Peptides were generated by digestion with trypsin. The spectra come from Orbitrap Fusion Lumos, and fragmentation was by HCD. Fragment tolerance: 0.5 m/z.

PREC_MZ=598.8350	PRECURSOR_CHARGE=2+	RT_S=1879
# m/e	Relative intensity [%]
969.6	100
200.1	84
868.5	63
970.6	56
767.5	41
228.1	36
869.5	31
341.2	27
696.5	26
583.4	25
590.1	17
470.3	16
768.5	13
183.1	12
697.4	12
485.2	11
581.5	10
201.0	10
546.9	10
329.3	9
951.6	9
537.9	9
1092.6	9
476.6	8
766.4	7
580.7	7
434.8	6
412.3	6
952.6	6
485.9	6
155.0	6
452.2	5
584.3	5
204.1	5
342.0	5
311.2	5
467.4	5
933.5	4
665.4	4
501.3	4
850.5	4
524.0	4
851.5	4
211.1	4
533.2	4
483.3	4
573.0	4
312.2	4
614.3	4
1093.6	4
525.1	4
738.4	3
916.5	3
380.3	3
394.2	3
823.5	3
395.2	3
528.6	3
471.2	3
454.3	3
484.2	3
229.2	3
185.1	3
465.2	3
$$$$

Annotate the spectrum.
200.1 [a2], 204.1 [y2], 211.1 [b2-17], 228.1 [b2], 311.2 [b3-18], 329.3 [b3], 341.2 [y3], 412.3 [b4-18], 434.8 [y8^2+], 452.2 [y4-18], 470.3 [y4], 471.2 [y4 isotope], 476.6 [y9-18^2+], 483.3 [b5-18], 485.2 [y9^2+], 501.3 [b5], 583.4 [y5], 584.3 [y5 isotope], 590.1 [prec-18^2+], 614.3 [b6], 696.5 [y6], 697.4 [y6 isotope], 767.5 [y7], 768.5 [y7 isotope], 850.5 [y8-18], 868.5 [y8], 869.5 [y8 isotope], 951.6 [y9-18], 969.6 [y9], 970.6 [y9 isotope]

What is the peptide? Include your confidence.
1. NLTTALLEHGK (0.99)